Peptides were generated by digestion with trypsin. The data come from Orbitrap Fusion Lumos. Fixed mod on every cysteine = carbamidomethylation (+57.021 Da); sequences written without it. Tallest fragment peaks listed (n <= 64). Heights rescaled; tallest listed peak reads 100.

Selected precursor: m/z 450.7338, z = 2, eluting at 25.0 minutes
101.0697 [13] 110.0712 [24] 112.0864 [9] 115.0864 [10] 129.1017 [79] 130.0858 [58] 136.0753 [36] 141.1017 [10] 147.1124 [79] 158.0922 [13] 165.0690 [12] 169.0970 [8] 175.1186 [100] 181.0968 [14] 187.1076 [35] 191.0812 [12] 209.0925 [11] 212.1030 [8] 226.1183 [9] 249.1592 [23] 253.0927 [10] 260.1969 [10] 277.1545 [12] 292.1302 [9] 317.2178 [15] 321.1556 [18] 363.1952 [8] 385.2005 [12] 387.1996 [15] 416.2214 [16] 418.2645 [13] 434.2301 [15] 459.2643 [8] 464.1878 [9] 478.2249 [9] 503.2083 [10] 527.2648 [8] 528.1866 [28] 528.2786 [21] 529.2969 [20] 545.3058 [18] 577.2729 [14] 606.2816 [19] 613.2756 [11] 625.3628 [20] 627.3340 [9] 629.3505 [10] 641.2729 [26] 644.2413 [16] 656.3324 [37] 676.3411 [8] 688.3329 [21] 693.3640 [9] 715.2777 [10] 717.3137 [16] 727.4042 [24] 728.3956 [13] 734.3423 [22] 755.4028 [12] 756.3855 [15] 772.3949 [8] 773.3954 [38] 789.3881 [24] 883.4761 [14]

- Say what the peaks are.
  y1-H2O (129.1017) | y1 (147.1124) | y1-NH3 (130.0858) | b4 (528.1866) | b5 (641.2729) | immonium H (110.0712) | y5 (625.3628) | b5-CH4SO (577.2729) | immonium Q (101.0697) | a5 (613.2756) | y2 (260.1969) | b4-CH4SO (464.1878) | b2-CH4SO (212.1030)

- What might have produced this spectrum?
  M[Oxidation]QHDIIK (confidence 0.99)

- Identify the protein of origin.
  Major facilitator superfamily (MFS) profile domain-containing protein (g.13611, A0A1B6EXG4, Cuerna arida), residues 109 to 115.